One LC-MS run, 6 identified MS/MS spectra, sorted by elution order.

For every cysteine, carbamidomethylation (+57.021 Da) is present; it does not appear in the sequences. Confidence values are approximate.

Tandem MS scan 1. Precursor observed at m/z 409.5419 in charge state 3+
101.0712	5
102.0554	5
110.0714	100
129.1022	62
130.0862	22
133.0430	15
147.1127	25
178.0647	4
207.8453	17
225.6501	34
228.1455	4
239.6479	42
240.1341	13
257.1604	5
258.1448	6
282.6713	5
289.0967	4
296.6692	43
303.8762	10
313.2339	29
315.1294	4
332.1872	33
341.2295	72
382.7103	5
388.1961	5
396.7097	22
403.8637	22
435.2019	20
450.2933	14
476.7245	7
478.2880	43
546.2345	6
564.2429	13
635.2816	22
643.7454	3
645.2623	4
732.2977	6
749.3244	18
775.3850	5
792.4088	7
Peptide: RALHNAECQK
Match confidence: confident
Alternatives: nothing close
Molecular formula: C49H83N19O16S | Mass error: +4.3 ppm | Bond coverage: 8 of 9 | Protein: Pleiotrophin (PTN, P21246)
Identified fragments:
101.0712	5	Imm-Q
102.0554	5	Imm-E
110.0714	100	Imm-H
129.1022	62	y1-H2O
130.0862	22	y1-NH3
133.0430	15	Imm-C(cam)
147.1127	25	y1
178.0647	4	none
207.8453	17	none
225.6501	34	none
228.1455	4	b2
239.6479	42	b4^2
240.1341	13	none
257.1604	5	y2-H2O
258.1448	6	y2-NH3
282.6713	5	none
289.0967	4	internal CQ
296.6692	43	b5^2
303.8762	10	none
313.2339	29	a3
315.1294	4	internal NAE
332.1872	33	b6^2
341.2295	72	b3
382.7103	5	none
388.1961	5	b7-NH3^2
396.7097	22	b7^2
403.8637	22	precursor-NH3^3
435.2019	20	y3
450.2933	14	a4
476.7245	7	b8^2
478.2880	43	b4
546.2345	6	y4-H2O
564.2429	13	y4
635.2816	22	y5
643.7454	3	none
645.2623	4	none
732.2977	6	y6-NH3
749.3244	18	y6
775.3850	5	b7-NH3
792.4088	7	b7

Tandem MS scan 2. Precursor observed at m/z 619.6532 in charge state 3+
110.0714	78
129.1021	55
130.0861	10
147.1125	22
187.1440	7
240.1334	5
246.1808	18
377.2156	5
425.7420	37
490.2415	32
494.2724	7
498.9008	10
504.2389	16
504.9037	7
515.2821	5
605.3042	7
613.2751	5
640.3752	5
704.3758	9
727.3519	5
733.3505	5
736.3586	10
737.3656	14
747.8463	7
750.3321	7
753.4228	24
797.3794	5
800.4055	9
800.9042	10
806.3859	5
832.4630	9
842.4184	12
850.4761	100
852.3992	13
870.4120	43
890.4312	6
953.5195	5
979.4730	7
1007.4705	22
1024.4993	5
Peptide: GSIKEMSHHPP(ox)GHTVVK
Match confidence: confident
Alternatives: nothing close
Molecular formula: C80H129N25O24S | Mass error: +0.8 ppm | Bond coverage: 10 of 16 | Protein: Sarcoplasmic reticulum histidine-rich calcium-binding protein (HRC, P23327)
Identified fragments:
110.0714	78	Imm-H
129.1021	55	y1-H2O
130.0861	10	y1-NH3
147.1125	22	y1
187.1440	7	none
240.1334	5	b3-H2O
246.1808	18	y2
377.2156	5	y7^2
425.7420	37	y8^2
490.2415	32	none
494.2724	7	y9^2
498.9008	10	none
504.2389	16	b9^2
504.9037	7	none
515.2821	5	b5
605.3042	7	internal PP(ox)GHTV
613.2751	5	none
640.3752	5	y6
704.3758	9	none
727.3519	5	y13-H2O^2
733.3505	5	b7
736.3586	10	y13^2
737.3656	14	none
747.8463	7	b14-H2O^2
750.3321	7	none
753.4228	24	y7
797.3794	5	b15-H2O^2
800.4055	9	y14^2
800.9042	10	y14^2 13C
806.3859	5	b15^2
832.4630	9	y8-H2O
842.4184	12	a8
850.4761	100	y8
852.3992	13	b8-H2O
870.4120	43	b8
890.4312	6	none
953.5195	5	none
979.4730	7	a9
1007.4705	22	b9
1024.4993	5	none

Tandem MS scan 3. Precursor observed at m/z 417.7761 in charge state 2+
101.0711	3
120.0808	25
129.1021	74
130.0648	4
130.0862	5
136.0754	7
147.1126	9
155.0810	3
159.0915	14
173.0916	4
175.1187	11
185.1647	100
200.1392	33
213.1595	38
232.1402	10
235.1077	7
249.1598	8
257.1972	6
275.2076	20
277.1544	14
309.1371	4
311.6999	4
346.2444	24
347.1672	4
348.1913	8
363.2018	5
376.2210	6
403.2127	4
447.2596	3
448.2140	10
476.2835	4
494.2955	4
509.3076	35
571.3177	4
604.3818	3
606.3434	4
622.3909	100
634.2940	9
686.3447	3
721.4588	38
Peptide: IVLYAKK
Match confidence: confident
Alternatives: nothing close
Molecular formula: C41H71N9O9 | Mass error: +0.2 ppm | Bond coverage: 6 of 6
Identified fragments:
101.0711	3	none
120.0808	25	none
129.1021	74	y1-H2O
130.0648	4	none
130.0862	5	y1-NH3
136.0754	7	Imm-Y
147.1126	9	y1
155.0810	3	none
159.0915	14	none
173.0916	4	none
175.1187	11	none
185.1647	100	a2
200.1392	33	internal AK
213.1595	38	b2
232.1402	10	none
235.1077	7	internal YA
249.1598	8	internal LY-CO
257.1972	6	y2-H2O
275.2076	20	y2
277.1544	14	internal LY
309.1371	4	none
311.6999	4	y5^2
346.2444	24	y3
347.1672	4	none
348.1913	8	internal LYA
363.2018	5	internal YAK
376.2210	6	internal VLY
403.2127	4	none
447.2596	3	internal VLYA
448.2140	10	none
476.2835	4	internal LYAK
494.2955	4	none
509.3076	35	y4
571.3177	4	none
604.3818	3	none
606.3434	4	none
622.3909	100	y5
634.2940	9	none
686.3447	3	none
721.4588	38	y6

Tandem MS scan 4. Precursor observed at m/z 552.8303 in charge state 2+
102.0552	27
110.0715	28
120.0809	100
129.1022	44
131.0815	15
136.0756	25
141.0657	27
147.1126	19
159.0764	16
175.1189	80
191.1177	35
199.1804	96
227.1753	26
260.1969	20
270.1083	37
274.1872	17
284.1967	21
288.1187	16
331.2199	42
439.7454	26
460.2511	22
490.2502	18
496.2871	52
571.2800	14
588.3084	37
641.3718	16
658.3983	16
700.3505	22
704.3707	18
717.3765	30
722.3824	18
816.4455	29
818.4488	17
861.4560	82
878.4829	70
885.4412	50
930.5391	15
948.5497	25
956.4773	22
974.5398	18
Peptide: IIGYVVERR
Match confidence: confident
Alternatives: nothing close
Molecular formula: C50H85N15O13 | Mass error: +0.8 ppm | Bond coverage: 6 of 8 | Protein: Titin (TTN, Q8WZ42)
Identified fragments:
102.0552	27	Imm-E
110.0715	28	none
120.0809	100	none
129.1022	44	none
131.0815	15	none
136.0756	25	Imm-Y
141.0657	27	none
147.1126	19	none
159.0764	16	none
175.1189	80	y1
191.1177	35	none
199.1804	96	a2
227.1753	26	b2
260.1969	20	none
270.1083	37	none
274.1872	17	none
284.1967	21	b3
288.1187	16	none
331.2199	42	y2
439.7454	26	y7^2
460.2511	22	none
490.2502	18	none
496.2871	52	y8^2
571.2800	14	none
588.3084	37	none
641.3718	16	y5-NH3
658.3983	16	y5
700.3505	22	none
704.3707	18	none
717.3765	30	none
722.3824	18	none
816.4455	29	none
818.4488	17	none
861.4560	82	y7-NH3
878.4829	70	y7
885.4412	50	none
930.5391	15	b8
948.5497	25	none
956.4773	22	none
974.5398	18	y8-NH3

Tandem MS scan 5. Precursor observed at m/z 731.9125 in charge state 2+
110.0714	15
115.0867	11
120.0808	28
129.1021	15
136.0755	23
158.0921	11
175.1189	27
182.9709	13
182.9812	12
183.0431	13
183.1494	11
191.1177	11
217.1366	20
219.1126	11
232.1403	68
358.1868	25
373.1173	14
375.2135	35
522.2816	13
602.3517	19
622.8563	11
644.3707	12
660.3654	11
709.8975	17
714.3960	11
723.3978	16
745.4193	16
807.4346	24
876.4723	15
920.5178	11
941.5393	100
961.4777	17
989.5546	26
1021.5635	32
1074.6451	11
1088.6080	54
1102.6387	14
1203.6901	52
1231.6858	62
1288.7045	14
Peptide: FARFPVTGLIEGR
Match confidence: confident
Alternatives: nothing close
Molecular formula: C68H107N19O17 | Mass error: +0.8 ppm | Bond coverage: 10 of 12 | Protein: Myomesin-1 (MYOM1, P52179)
Identified fragments:
110.0714	15	none
115.0867	11	none
120.0808	28	Imm-F
129.1021	15	none
136.0755	23	none
158.0921	11	y1-NH3
175.1189	27	y1
182.9709	13	none
182.9812	12	none
183.0431	13	none
183.1494	11	none
191.1177	11	a2
217.1366	20	none
219.1126	11	b2
232.1403	68	y2
358.1868	25	b3-NH3
373.1173	14	none
375.2135	35	b3
522.2816	13	b4
602.3517	19	none
622.8563	11	y11^2
644.3707	12	y6
660.3654	11	none
709.8975	17	none
714.3960	11	none
723.3978	16	precursor-NH3^2
745.4193	16	y7
807.4346	24	none
876.4723	15	b8
920.5178	11	none
941.5393	100	y9
961.4777	17	none
989.5546	26	b9
1021.5635	32	none
1074.6451	11	a10
1088.6080	54	y10
1102.6387	14	b10
1203.6901	52	a11
1231.6858	62	b11
1288.7045	14	b12

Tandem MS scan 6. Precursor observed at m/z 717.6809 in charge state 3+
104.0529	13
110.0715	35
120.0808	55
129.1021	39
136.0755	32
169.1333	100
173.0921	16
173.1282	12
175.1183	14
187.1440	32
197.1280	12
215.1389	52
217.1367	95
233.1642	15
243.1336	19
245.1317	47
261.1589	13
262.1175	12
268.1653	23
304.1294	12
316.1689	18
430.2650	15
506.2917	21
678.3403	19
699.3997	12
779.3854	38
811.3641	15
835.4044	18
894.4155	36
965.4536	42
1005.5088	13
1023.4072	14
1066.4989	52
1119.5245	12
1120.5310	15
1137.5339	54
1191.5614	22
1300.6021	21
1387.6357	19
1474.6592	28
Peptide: LMATLFSSYATADTGDSGKSK
Match confidence: confident
Alternatives: nothing close
Molecular formula: C92H147N23O34S | Mass error: +0.3 ppm | Bond coverage: 13 of 20 | Protein: Myosin-6 (MYH6, P13533)
Identified fragments:
104.0529	13	Imm-M
110.0715	35	none
120.0808	55	Imm-F
129.1021	39	y1-H2O
136.0755	32	Imm-Y
169.1333	100	none
173.0921	16	internal AT
173.1282	12	none
175.1183	14	none
187.1440	32	internal TL-CO
197.1280	12	internal TL-H2O
215.1389	52	internal TL
217.1367	95	a2
233.1642	15	internal LF-CO
243.1336	19	none
245.1317	47	b2
261.1589	13	internal LF
262.1175	12	none
268.1653	23	none
304.1294	12	internal MAT
316.1689	18	b3
430.2650	15	none
506.2917	21	y5
678.3403	19	y7
699.3997	12	none
779.3854	38	y8
811.3641	15	y16^2
835.4044	18	none
894.4155	36	y9
965.4536	42	y10
1005.5088	13	none
1023.4072	14	none
1066.4989	52	y11
1119.5245	12	y12-H2O
1120.5310	15	y12-H2O 13C
1137.5339	54	y12
1191.5614	22	none
1300.6021	21	y13
1387.6357	19	y14
1474.6592	28	y15

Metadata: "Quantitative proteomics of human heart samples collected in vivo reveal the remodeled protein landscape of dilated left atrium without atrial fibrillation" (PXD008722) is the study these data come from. The biological source of the sample is Homo sapiens. The sample: material: right atrium biopsy; clinical group: mitral valve regurgitation; fraction: 6. For digestion, trypsin was used. Precursors were fragmented using HCD; instrument: Q Exactive.